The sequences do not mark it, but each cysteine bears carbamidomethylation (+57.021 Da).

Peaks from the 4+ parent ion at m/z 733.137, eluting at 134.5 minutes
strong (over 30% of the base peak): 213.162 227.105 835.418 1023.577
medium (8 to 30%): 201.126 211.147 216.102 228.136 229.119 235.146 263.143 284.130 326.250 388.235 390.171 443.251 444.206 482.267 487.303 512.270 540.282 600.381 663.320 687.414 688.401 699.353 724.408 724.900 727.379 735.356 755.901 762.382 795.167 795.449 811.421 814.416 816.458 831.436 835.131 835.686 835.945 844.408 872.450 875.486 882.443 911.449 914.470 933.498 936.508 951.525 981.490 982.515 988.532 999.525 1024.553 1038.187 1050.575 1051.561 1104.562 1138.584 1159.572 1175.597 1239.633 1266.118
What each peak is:
  388.235 y3+
  487.303 y4+
  600.381 y5+
  687.414 y6+
  816.458 y7+
  1104.562 y10+
  1175.597 y11+
  229.119 b2+
  482.267 b5+
  811.421 b8+
  999.525 y9-H2O+
  1159.572 y22-NH3++
  981.490 b10-H2O+
  201.126 a2+
  444.206 internal NESL
  512.270 internal PIAET
Sequence: IDGPVISESTPIAETIMASSNESLVVNR (strong)
Calculated monoisotopic mass: 2928.4750 Da; Intensity explained: 24%; Cleavages seen: 10 of 27; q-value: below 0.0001; Taxon: Homo sapiens; Precursor neutral mass: 2928.519 Da; Order not fixed by the main ion series: I1-D2, G3-V5, I6-E8, S9-M17, S19-N21, V26-R28

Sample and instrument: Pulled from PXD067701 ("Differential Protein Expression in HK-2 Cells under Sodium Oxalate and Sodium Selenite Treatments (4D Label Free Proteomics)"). The sample was prepared from Homo sapiens. The sample: strain: HK-2; material: cells. Peptides were generated by digestion with trypsin. Data were collected with HCD fragmentation on Q Exactive.